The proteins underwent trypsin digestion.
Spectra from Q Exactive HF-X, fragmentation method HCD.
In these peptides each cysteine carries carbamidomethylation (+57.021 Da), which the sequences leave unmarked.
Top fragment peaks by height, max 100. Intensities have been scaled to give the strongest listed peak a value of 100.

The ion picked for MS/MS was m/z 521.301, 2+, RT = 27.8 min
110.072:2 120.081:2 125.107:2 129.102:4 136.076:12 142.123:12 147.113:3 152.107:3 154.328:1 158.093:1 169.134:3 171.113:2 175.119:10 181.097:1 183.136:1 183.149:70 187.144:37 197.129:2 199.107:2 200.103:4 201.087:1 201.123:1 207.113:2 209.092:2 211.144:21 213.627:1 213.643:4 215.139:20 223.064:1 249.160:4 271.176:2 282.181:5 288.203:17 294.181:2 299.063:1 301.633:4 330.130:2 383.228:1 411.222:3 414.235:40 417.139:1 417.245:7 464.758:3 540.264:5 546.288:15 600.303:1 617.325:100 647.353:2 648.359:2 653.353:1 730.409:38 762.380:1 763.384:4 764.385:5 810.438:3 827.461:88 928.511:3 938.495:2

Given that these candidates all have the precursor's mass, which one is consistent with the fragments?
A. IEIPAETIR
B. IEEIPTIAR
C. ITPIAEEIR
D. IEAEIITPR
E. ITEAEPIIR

The answer is C. The b and y ion matches total 5 for A, 3 for B, 11 for C, 3 for D and 7 for E.

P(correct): 99%
Labelled peaks: y1-17 at 158.093, internal TP-28 at 171.113, y1 at 175.119, internal TP-18 at 181.097, internal PI-28 at 183.149, a2 at 187.144, b2-18 at 197.129, internal TP at 199.107, internal AE at 201.087, internal PI at 211.144, b2 at 215.139, y2-17 at 271.176, internal PIA at 282.181, y2 at 288.203, b3-18 at 294.181, internal AEE at 330.130, internal TPIA at 383.228, internal PIAE at 411.222, y7(2+) at 414.235, y3 at 417.245, y8(2+) at 464.758, internal PIAEE at 540.264, y4 at 546.288, y5-17 at 600.303, y5 at 617.325, internal PIAEEI at 653.353, y6 at 730.409, y7-17 at 810.438, y7 at 827.461, y8 at 928.511